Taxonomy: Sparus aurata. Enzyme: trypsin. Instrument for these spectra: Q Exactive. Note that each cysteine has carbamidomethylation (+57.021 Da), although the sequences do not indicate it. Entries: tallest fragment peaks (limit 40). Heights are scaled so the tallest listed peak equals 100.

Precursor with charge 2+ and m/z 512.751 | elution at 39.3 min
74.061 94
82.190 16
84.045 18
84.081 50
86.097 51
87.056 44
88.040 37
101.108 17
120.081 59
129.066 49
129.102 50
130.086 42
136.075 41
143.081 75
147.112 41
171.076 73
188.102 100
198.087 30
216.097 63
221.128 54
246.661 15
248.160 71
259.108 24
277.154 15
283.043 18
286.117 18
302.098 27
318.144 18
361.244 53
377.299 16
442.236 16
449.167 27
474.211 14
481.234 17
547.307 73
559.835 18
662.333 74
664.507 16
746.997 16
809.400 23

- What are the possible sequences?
  NTFDGELTK
Posterior probability: 99%

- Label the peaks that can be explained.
  y(1) = 147.112 | y(2) = 248.160 | y(3) = 361.244 | y(5) = 547.307 | y(6) = 662.333 | y(7) = 809.400 | b(2) = 216.097 | y(1)-18 = 129.102 | y(1)-17 = 130.086 | b(2)-18 = 198.087 | a(1) = 87.056 | a(2) = 188.102 | int. DGE = 302.098 | int. FDGE = 449.167 | immonium T = 74.061 | immonium E-18 = 84.045 | immonium K-17 = 84.081 | immonium L/I = 86.097 | immonium D = 88.040 | immonium K = 101.108 | immonium F = 120.081

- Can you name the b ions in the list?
  b2.

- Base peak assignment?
  m/z 188.102 is due to a(2), that is, the first 2 residues (NT), charge 1+, minus CO.

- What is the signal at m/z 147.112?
  m/z 147.112 is due to y(1), that is, the last residue (K), charge 1+.